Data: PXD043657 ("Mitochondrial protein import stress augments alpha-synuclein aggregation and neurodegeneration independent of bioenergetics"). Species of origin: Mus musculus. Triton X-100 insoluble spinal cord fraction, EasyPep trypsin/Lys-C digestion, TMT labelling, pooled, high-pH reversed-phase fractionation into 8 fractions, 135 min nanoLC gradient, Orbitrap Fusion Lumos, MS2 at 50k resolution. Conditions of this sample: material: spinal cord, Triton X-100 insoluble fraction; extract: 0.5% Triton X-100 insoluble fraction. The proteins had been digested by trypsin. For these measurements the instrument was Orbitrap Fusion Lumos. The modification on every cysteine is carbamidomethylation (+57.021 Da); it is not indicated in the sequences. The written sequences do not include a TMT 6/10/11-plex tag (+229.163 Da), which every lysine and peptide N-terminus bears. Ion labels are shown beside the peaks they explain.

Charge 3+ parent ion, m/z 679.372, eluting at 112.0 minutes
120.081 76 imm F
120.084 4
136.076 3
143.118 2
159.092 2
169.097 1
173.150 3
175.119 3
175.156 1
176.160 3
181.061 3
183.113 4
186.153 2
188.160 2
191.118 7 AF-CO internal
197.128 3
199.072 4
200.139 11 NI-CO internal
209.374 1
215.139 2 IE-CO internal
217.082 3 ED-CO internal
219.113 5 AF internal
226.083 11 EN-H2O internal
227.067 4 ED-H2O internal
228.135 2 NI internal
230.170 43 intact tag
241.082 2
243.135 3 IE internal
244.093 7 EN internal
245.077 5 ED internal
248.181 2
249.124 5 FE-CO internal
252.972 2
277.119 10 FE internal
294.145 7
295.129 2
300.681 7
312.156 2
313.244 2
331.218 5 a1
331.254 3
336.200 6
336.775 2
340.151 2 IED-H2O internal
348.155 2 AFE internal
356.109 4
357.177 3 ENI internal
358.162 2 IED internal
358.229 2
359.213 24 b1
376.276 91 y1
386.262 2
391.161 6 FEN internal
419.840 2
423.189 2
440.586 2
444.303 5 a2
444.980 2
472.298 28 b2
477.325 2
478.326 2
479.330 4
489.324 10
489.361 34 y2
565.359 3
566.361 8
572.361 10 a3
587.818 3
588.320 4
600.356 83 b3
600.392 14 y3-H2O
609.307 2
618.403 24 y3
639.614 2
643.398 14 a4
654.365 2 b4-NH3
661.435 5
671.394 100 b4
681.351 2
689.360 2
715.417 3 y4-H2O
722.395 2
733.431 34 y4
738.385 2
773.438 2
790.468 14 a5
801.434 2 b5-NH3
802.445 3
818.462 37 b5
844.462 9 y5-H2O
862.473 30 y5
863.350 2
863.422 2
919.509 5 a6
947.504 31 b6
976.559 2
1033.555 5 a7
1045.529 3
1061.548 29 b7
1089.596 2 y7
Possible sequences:
- ELQAFENIEDEIK (99%)
PTMs: only the fixed ones; Elemental formula: C85[13C]8H148N18[15N]2O30; Share of listed intensity explained: 84%; Protein: Calsequestrin-1 (Casq1, O09165); Species: Mus musculus; Order taken from the database: none